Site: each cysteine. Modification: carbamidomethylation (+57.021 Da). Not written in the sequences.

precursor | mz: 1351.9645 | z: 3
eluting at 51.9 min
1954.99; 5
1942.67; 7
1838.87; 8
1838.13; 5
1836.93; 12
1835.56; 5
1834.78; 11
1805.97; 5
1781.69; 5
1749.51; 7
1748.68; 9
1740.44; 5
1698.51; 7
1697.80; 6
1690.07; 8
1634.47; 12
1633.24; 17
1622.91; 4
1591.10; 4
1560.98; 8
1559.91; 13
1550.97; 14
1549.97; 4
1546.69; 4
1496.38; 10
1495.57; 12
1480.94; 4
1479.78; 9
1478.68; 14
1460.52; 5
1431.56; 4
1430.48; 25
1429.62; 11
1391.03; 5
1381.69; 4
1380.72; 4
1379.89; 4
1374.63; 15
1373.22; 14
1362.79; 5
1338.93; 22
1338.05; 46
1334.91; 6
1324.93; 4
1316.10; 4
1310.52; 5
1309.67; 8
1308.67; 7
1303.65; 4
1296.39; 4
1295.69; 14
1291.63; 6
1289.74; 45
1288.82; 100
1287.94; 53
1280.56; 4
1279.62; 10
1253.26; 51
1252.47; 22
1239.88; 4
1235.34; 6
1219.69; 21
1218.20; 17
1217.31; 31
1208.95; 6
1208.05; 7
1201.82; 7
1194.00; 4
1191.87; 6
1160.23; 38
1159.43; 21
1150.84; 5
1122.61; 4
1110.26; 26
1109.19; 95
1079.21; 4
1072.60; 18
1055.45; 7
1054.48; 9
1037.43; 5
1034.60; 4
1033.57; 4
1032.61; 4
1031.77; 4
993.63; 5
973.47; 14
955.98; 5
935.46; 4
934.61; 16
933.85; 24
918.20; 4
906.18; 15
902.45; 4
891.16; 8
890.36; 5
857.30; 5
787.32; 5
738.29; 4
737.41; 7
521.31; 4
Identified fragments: 521.31 = y4, 737.41 = y6, 933.85 = y16 2+, 1109.19 = y20 2+, 1159.43 = y21 2+, 1217.31 = y22 2+, 1252.47 = y23 2+, 1287.94 = y24 2+, 1338.05 = y25 2+, 1373.22 = y26 2+, 1429.62 = y27 2+, 1495.57 = y28 2+, 1559.91 = y29 2+, 1633.24 = y30 2+, 1697.80 = y31 2+, 1748.68 = y32 2+, 1805.97 = y33 2+, 1834.78 = y34 2+, 1942.67 = y36 2+, 1309.67 = b12, 1291.63 = b12-H2O, 1550.97 = y29-H2O 2+ or b15, 738.29 = y6 M+1, 1310.52 = b12 M+1
Top candidate: AVSEGDTEFQ(deam)MLAVAADTPGPVSPCGACRQ(deam)VISELCTK, probability 35%; or AVSEGDTEFQMLAVAADTPGPVSPCGACRQ(deam)VISELCTK with an M+1 precursor, probability 10%
The 1 Da shift has two readings: isotope or deamidation.
Precursor neutral mass: 4052.872 Da

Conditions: Sample: Bacillus subtilis subsp. subtilis str. 168. The sample: strain: 168 trp+; material: cells (intracellular proteins); extract: Lys-C digest; method: LTQ Orbitrap Elite, CID. For these spectra the fragmentation method was CID. Expect fragment mass errors of up to 0.5 m/z.